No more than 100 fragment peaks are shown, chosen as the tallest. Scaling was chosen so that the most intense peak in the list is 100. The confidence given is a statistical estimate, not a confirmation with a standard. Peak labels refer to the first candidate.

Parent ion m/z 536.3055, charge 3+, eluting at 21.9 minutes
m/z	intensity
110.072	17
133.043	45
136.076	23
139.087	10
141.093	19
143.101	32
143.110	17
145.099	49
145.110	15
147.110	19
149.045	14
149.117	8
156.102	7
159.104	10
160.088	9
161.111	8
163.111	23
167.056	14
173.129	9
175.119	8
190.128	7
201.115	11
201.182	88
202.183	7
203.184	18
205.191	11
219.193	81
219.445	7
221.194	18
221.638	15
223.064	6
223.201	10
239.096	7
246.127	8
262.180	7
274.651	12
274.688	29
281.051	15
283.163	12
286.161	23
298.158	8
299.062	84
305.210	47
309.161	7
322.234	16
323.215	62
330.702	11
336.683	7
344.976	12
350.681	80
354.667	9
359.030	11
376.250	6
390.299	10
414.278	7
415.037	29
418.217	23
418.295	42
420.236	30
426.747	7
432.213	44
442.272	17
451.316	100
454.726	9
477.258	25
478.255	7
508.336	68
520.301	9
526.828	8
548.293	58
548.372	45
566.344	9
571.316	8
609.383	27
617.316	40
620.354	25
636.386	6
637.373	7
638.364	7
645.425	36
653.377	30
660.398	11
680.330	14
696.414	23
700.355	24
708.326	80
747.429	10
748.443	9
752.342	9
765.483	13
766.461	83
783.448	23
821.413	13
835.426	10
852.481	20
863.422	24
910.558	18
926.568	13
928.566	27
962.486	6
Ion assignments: 451.32 (y1) | 350.68 (b3++) | 323.22 (y3++) | 305.21 (cleaved tag) | 548.37 (y2) | 432.21 (b4++) | 645.43 (y3) | 274.69 (y2++) | 700.36 (b3) | 863.42 (b4) | 136.08 (immonium Y) | 286.16 (b2++) | 110.07 (immonium H) | 442.27 (b1) | 221.64 (b1++) | 835.43 (a4) | 571.32 (b2) | 414.28 (a1) | 962.49 (b5)
Likeliest peptide: [iTRAQ8plex]-HEEYVPPK[iTRAQ8plex] [secure, 99%]
Modifications: an iTRAQ 8-plex tag on the N-terminus and an iTRAQ 8-plex tag on K8
Formula: C60[13C]14H115N17[15N]2O20
Theoretical neutral mass: 1605.8976 Da
Explained intensity: 27%
Bonds covered: 7 of 7
Observed mass: 1605.895 Da
Order not shown by the fragments: none

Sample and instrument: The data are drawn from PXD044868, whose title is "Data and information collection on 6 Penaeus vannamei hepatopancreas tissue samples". Sampled organism(s): Penaeus vannamei. Sample details: material: hepatopancreas; treatment: white spot syndrome virus infection; time: 12 h post infection. Enzymatic digestion was performed using trypsin. Acquisition was done on Q Exactive HF.